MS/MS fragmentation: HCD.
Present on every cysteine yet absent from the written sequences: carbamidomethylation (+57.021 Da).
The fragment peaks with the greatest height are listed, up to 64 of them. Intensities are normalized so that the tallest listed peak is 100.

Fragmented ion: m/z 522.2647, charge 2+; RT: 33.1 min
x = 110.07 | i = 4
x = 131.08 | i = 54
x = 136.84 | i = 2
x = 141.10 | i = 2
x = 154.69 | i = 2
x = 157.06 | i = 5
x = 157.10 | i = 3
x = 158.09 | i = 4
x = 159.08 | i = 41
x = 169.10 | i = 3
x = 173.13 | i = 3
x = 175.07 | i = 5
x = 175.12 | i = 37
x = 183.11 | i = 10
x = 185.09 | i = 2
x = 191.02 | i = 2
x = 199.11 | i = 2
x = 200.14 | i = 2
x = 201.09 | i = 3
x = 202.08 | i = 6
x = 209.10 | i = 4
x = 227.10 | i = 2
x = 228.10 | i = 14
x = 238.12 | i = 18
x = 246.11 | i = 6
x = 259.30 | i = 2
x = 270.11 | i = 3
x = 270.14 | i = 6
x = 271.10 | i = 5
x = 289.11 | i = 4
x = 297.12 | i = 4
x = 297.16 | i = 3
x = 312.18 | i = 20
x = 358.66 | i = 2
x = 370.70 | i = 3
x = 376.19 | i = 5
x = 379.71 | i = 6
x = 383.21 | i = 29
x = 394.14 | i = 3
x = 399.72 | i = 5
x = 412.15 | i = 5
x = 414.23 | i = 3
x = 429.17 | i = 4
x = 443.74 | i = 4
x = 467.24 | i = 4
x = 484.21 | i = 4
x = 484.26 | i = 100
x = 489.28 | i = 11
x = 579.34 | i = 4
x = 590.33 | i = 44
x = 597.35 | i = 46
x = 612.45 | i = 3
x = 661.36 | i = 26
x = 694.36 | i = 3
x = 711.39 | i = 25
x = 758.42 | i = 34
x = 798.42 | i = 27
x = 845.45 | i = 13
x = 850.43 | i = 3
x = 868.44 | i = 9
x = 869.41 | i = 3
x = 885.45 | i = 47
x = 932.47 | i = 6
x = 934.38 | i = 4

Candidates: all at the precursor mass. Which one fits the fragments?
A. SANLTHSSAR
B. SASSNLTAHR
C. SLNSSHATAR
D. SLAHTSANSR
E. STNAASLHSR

SASSNLTAHR, choice B.

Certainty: 99%
Assignments: 110.07 H immonium; 131.08 a2+; 157.06 int SS-H2O; 158.09 y1-NH3+; 159.08 b2+; 175.07 int SS; 175.12 y1+; 202.08 int SN; 209.10 int AH; 228.10 b3-H2O+; 246.11 b3+; 271.10 int SSN-H2O; 289.11 int SSN; 312.18 y2+; 383.21 y3+; 399.72 y7++; 429.17 b5-H2O+; 484.26 y4+; 579.34 y5-H2O+; 597.35 y5+; 694.36 y6-NH3+; 711.39 y6+; 798.42 y7+; 869.41 b9+; 885.45 y8+